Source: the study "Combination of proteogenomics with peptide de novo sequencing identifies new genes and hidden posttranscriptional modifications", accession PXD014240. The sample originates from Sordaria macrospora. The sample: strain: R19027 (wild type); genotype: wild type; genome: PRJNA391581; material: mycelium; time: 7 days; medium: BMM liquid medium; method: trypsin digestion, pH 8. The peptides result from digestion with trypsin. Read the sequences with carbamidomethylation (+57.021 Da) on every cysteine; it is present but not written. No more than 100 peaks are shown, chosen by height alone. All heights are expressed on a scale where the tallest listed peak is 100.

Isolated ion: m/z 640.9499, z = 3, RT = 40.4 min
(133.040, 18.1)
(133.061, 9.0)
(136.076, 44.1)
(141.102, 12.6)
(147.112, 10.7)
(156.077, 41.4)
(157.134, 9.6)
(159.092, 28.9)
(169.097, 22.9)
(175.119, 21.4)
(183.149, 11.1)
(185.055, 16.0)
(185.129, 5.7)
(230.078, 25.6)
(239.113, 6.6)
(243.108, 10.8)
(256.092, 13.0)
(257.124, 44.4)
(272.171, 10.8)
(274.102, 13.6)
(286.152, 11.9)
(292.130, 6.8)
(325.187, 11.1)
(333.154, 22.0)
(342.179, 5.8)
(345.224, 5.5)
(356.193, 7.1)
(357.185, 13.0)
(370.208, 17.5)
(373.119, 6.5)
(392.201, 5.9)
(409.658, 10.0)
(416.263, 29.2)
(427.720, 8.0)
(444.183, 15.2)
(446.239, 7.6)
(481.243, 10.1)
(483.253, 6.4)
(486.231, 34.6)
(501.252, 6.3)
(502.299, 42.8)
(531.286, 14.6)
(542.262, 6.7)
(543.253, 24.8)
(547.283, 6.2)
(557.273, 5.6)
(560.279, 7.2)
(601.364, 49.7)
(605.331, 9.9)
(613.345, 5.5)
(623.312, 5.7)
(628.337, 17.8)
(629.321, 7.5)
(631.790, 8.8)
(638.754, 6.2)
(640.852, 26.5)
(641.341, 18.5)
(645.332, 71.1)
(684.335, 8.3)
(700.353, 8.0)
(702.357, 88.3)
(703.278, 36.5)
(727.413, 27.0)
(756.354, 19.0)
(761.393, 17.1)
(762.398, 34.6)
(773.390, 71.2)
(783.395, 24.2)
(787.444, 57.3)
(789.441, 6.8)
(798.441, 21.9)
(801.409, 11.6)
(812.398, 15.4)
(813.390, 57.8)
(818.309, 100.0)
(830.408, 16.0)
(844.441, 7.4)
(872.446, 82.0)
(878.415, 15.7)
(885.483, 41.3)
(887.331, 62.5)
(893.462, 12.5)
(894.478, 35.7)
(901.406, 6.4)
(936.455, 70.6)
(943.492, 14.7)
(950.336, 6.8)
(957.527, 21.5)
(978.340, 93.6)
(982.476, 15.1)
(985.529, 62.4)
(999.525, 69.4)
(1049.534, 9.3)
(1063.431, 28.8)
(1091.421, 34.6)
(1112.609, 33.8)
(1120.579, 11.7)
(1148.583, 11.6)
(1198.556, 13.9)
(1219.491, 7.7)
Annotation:
- 156.077: y1
- 257.124: y2
- 370.208: y3
- 645.332: y5
- 702.357: y6
- 830.408: y7
- 943.492: y8
- 286.152: b2
- 357.185: b3
- 486.231: b4
- 543.253: b5
- 703.278: b6
- 818.309: b7
- 409.658: b7++
- 978.340: b8
- 1091.421: b9
- 1219.491: b10
- 638.754: b11++
- 239.113: y2-H2O
- 481.243: y4-NH3
- 684.335: y6-H2O
- 812.398: y7-H2O
- 813.390: y7-NH3
- 1063.431: a9
- 333.154: QGF internal
- 446.239: LQGF internal
Possible identities:
1. REAEGCDCLQGFQITH, 0.99
Chemical formula: C78H121N25O28S2
Monoisotopic mass: 1919.8254 Da
Error: +1.3 ppm
Bonds covered: 13 of 15
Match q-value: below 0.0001
Order taken from the database: R1-E2, F12-Q13